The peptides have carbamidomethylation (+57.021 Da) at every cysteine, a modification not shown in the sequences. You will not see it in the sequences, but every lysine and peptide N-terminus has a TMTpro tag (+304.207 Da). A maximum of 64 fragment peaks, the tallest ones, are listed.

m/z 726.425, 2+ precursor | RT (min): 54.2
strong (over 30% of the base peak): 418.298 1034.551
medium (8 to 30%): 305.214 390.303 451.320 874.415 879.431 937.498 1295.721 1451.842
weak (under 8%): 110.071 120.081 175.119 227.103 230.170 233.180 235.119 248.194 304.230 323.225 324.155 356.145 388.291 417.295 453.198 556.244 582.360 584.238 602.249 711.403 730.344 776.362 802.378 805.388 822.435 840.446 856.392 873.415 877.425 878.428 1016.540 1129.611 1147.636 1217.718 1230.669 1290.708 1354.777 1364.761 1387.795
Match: IPPEEMK
Certainty: 99%
PTMs: only the fixed ones
Theoretical neutral mass: 1450.8351 Da
Matched intensity: 72%
Cleavages seen: 6 of 6
Protein: Cytoplasmic dynein 1 light intermediate chain 1 (Dync1li1, Q9QXU8)
Protein's organism: Rattus norvegicus
Residues the ladder does not order: none
Fragment matches: 1034.551 = y6, 418.298 = b1, 390.303 = a1, 937.498 = y5, 305.214 = whole tag, 1451.842 = parent, 451.320 = y1, 711.403 = y3, 582.360 = y2, 840.446 = y4, 453.198 = int. PPEE, 584.238 = int. PPEEM, 1016.540 = y6-H2O, 227.103 = int. PE, 822.435 = y4-H2O, 356.145 = int. PEE, 324.155 = int. PPE

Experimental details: Organism(s): Rattus norvegicus. Conditions of this sample: material: hippocampus; time: young adult (8 weeks old at start); tmt mix: ethanol gavage and water gavage rats; fraction: 23. Digestion: trypsin. What were the spectra measured on? Q Exactive HF.